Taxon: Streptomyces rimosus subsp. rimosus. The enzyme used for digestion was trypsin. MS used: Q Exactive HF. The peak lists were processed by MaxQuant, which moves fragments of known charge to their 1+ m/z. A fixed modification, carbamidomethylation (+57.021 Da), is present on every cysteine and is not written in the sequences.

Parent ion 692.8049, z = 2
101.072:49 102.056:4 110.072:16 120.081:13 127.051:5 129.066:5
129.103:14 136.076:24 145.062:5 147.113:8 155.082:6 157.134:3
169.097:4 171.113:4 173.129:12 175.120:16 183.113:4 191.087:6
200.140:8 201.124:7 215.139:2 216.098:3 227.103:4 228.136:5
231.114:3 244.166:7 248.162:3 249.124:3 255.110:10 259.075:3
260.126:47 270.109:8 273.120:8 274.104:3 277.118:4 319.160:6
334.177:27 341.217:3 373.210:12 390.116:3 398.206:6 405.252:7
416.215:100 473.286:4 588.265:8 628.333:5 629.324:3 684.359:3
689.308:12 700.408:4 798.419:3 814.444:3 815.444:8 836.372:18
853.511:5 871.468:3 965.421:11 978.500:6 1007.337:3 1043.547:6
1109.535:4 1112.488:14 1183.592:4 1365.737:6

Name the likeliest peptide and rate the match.
1) GSQFEFTGDPGDK (prob. 99%)

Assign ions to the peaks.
{"y1+": 147.113, "y3+": 319.160, "y4+": 416.215, "y6+": 588.265, "y7+": 689.308, "y8+": 836.372, "y9+": 965.421, "y10+": 1112.488, "b2+": 145.062, "b3+": 273.120, "y1-H2O+": 129.103, "y4-H2O+": 398.206, "b2-H2O+": 127.051, "b3-H2O+": 255.110, "internal GDP": 270.109, "internal TGD": 274.104, "imm. Q": 101.072, "imm. E": 102.056, "imm. F": 120.081}

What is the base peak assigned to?
Assignment for m/z 416.215: y4+, i.e. the last 4 residues (PGDK), charge 1+.

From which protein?
Carbamoyl phosphate synthase large chain (carB, A0ABY3ZFN0), residues 411 to 423.

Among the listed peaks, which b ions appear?
b2 and b3.